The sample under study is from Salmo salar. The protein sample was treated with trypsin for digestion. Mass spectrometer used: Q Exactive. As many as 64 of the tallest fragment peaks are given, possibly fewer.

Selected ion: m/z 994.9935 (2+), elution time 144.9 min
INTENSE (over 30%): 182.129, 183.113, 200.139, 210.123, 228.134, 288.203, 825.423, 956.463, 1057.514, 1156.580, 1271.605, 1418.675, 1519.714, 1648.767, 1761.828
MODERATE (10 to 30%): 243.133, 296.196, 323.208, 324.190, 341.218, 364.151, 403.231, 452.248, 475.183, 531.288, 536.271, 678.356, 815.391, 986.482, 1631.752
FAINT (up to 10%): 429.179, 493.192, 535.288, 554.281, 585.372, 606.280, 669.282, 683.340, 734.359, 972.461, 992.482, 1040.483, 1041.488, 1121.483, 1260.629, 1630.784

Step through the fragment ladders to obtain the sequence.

Precursor m/z = 994.9935, charge = 2+, neutral mass = 1987.972 Da.

y ladder as read from the C-terminus, with water plus a proton (19.018) as the base:
y2 288.203: +269.185 = tentatively L/I + R, order unknown
y3 403.231: +115.028 = D
y4 531.288: +128.057 = Q
y5 678.356: +147.068 = F
y6 825.423: +147.067 = F
y7 956.463: +131.040 = M
y8 1057.514: +101.051 = T
y9 1156.580: +99.066 = V
y10 1271.605: +115.025 = D
y11 1418.675: +147.070 = F
y12 1519.714: +101.039 = T
y13 1648.767: +129.053 = E
Beyond the last y ion, up to the whole peptide (MH+): 340.21 = a gap, left open

Beginning at a proton (1.007), read the b ions from the N-terminus:
b2 228.134: +227.127 = tentatively A + R, or L/I + N, or Q + V, order unknown
b3 341.218: +113.084 = L/I

Result: [227.127 Da]LETFDVTMFFQD[269.185 Da], incomplete where a mass is shown. Each L may be isoleucine.

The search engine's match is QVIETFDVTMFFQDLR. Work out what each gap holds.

227.127 = QV (calculated 227.127)
269.185 = LR (calculated 269.185)
The whole peptide comes to 1987.971 Da, against 1987.972 measured.

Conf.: 0.99
Assignments: 288.20 y2+ | 403.23 y3+ | 531.29 y4+ | 678.36 y5+ | 825.42 y6+ | 956.46 y7+ | 1057.51 y8+ | 1156.58 y9+ | 1271.61 y10+ | 1418.68 y11+ | 1519.71 y12+ | 1648.77 y13+ | 228.13 b2+ | 341.22 b3+ | 1040.48 y8-NH3+ | 1631.75 y13-NH3+ | 210.12 b2-H2O+ | 323.21 b3-H2O+ | 324.19 b3-NH3+ | 452.25 b4-H2O+ | 554.28 b5-NH3+ | 815.39 b7-H2O+ | 200.14 a2+ | 986.48 precursor-NH3++ | 243.13 IE internal | 364.15 TFD internal | 493.19 ETFD internal | 1041.49 y8-NH3+ 13C